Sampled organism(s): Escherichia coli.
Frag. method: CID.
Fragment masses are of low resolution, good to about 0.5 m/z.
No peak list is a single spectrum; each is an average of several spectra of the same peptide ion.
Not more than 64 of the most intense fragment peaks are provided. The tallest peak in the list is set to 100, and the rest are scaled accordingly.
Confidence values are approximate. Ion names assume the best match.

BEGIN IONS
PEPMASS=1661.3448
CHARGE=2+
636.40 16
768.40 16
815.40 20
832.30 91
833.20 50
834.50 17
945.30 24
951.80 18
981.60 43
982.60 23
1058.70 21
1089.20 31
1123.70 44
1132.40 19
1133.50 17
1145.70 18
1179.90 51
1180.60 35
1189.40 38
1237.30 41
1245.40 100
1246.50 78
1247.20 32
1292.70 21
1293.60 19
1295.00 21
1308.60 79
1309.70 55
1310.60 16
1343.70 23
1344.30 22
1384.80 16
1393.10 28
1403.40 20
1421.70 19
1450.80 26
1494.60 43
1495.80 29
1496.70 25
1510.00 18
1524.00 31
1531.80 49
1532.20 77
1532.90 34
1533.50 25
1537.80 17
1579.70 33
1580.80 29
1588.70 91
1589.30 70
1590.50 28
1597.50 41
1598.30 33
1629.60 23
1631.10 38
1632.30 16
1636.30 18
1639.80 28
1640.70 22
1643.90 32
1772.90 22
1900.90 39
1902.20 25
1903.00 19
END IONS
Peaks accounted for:
| m/z | ion |
|---|---|
| 636.40 | y_5 |
| 832.30 | y_7 +PV |
| 1058.70 | y_9 +LL |
| 1145.70 | y_10 +S |
| 1292.70 | y_11 +F |
| 1421.70 | y_12 +E |
| 768.40 | b_7 |
| 981.60 | b_9 +GR |
| 1308.60 | b_12 +PTE |
| 1494.60 | b_14 +GE |
| 1900.90 | b_17 +YNE |
| 1089.20 | b_19^2 +EF |
| 1343.70 | b_24^2 |
| 1531.80 | b_27^2 +VNY |
| 815.40 | y_7-NH3 |
| 1639.80 | b_15-H2O |
| 833.20 | y_7 M+1 |
| 982.60 | b_9 M+1 |
| 1293.60 | y_11 M+1 |
| 1309.70 | b_12 M+1 |
Top candidate: VMVTSHLGRPTEGEYNEEFSLLPVVNYLK
Confidence: firm
Runners-up: nothing close
Mods: none; Matched intensity: 33%; Backbone bonds with an ion: 11 of 28; Taxon: Escherichia coli; Residues whose order the peaks leave open: V1-L7, G8-R9, P10-E12, G13-E14, Y15-E17, P23-V24, V25-Y27, L28-K29